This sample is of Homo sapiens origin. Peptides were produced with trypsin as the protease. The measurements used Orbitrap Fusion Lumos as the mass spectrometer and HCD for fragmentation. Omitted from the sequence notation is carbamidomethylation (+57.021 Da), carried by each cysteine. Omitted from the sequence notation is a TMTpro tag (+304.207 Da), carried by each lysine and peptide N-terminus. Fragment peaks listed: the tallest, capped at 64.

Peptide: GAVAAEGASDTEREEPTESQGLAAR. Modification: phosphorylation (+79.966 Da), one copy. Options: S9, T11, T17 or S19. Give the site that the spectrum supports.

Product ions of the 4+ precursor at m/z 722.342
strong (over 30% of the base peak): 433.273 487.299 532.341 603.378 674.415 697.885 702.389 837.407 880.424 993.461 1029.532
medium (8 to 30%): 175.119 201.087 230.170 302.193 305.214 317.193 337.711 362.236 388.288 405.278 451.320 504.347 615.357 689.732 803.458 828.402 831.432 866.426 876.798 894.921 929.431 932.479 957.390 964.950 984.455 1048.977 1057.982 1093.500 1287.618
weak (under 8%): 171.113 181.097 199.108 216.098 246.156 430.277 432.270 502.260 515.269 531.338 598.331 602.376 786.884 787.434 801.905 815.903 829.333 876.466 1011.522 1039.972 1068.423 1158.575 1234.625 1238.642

The answer is S9, corresponding to GAVAAEGAS[+79.9663]DTEREEPTESQGLAAR. A modification at S9 accounts for y15++ at 837.407 and y16++ at 894.921, whereas one at T11 does not. A fit to y15++ at 837.407, y9 at 932.479 and y10 at 1029.532 is obtained with S9 and not with T17. y7 at 702.389, y15++ at 837.407 and y10 at 1029.532 will fit S9 but will not fit S19.

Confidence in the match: very likely, 95%
Identified fragments: 171.113 internal AV, 175.119 y1, 181.097 internal PT-H2O, 199.108 internal PT, 201.087 internal AE, 216.098 internal SQ, 246.156 y2, 305.214 cleaved tag, 317.193 y3, 362.236 b1, 405.278 a2, 430.277 y4, 433.273 b2, 487.299 y5, 504.347 a3, 515.269 y10++, 532.341 b3, 598.331 y6-NH3, 603.378 b4, 615.357 y6, 674.415 b5, 702.389 y7, 786.884 y14++, 803.458 b6, 815.903 b14-H3PO4++, 828.402 y15-H2O++, 831.432 y8, 837.407 y15++, 880.424 b15-H3PO4++, 894.921 y16++, 932.479 y9, 964.950 y18-H3PO4++, 993.461 y19-H3PO4++, 1011.522 y10-H2O, 1029.532 y10, 1057.982 y20-H3PO4++, 1093.500 y21-H3PO4++, 1158.575 y11, 1287.618 y12